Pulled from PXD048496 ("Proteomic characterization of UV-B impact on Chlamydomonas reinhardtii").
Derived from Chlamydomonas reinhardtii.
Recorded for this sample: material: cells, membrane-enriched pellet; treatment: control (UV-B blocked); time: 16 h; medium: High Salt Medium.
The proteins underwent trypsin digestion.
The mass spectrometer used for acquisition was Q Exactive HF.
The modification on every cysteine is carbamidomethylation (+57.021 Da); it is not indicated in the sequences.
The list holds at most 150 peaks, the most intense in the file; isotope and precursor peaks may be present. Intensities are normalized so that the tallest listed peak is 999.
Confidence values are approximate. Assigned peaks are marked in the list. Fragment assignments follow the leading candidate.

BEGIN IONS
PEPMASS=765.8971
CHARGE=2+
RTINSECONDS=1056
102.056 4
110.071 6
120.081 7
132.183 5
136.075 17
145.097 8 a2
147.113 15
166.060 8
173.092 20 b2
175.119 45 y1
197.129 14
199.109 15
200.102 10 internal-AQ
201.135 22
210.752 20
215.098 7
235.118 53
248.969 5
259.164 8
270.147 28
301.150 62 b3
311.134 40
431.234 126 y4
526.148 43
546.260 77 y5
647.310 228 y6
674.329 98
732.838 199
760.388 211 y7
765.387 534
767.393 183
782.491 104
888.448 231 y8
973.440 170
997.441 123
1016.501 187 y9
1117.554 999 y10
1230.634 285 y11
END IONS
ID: TAQLTQQLTDANAR [0.99]
Elemental formula: C62H107N21O24 | Precursor mass error: -0.1 ppm | Explained intensity: 59% | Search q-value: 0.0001 | Protein match: Uncharacterized protein (CHLRE_17g707900v5, A8IR98) | Residues: 63-76 | Protein's organism: Chlamydomonas reinhardtii | Order not fixed by the main ion series: T1-A2, A11-A13